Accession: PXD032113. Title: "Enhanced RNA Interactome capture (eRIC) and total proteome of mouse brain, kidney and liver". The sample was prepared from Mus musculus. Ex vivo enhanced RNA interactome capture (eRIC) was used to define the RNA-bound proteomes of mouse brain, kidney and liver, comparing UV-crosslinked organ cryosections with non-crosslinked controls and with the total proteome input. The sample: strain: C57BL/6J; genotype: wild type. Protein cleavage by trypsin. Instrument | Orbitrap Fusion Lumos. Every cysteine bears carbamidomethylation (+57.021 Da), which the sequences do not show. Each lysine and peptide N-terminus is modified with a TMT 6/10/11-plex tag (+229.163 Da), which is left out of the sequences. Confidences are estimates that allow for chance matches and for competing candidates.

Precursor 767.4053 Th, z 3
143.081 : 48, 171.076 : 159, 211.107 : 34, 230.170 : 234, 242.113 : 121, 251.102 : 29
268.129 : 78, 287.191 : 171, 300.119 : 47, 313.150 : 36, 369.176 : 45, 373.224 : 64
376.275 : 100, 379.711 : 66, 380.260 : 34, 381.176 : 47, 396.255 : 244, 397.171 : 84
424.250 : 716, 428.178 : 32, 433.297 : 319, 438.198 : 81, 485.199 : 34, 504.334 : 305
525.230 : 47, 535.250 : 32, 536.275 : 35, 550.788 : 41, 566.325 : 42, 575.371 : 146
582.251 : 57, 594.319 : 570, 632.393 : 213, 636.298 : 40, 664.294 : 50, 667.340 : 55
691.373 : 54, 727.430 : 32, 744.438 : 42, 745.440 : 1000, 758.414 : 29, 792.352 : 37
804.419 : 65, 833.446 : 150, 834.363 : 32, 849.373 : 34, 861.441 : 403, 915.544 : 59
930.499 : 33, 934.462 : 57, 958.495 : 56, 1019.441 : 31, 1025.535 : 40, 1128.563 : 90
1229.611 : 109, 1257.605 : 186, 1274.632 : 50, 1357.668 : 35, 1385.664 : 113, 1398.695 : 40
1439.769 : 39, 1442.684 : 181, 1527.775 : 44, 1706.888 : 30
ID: GHP[+15.9949]GPP[+15.9949]GPP[+15.9949]GEQGLP[+15.9949]GAAGK - moderate, 70%
Annotation:
745.440  y6
424.250  b2
594.319  b4
861.441  b7
433.297  y2
504.334  y3
396.255  a2
230.170  intact tag
632.393  y5
1257.605  b11
1442.684  b13
287.191  b1
171.076  int(P[+15.9949]G)
833.446  a7
575.371  y4
242.113  int(P[+15.9949]GA)
1385.664  b12
1229.611  a11
376.275  y1
1128.563  b10
397.171  int(PP[+15.9949]GE)
438.198  int(P[+15.9949]GPP[+15.9949]G)
268.129  int(P[+15.9949]GP)
804.419  b6
373.224  y6++
915.544  y8
582.251  int(PP[+15.9949]GEQG)
934.462  b18++
958.495  b8
691.373  b5
143.081  int(AA)
381.176  int(P[+15.9949]GPP[+15.9949])
525.230  int(PP[+15.9949]GEQ)
300.119  int(P[+15.9949]GE)
566.325  a4
1439.769  y13
313.150  int(P[+15.9949]GAA)
1357.668  a12
536.275  b9++
485.199  int(P[+15.9949]GEQG)
211.107  int(PP[+15.9949])
930.499  a8
535.250  int(P[+15.9949]GPP[+15.9949]GP)
428.178  int(P[+15.9949]GEQ)
1706.888  y16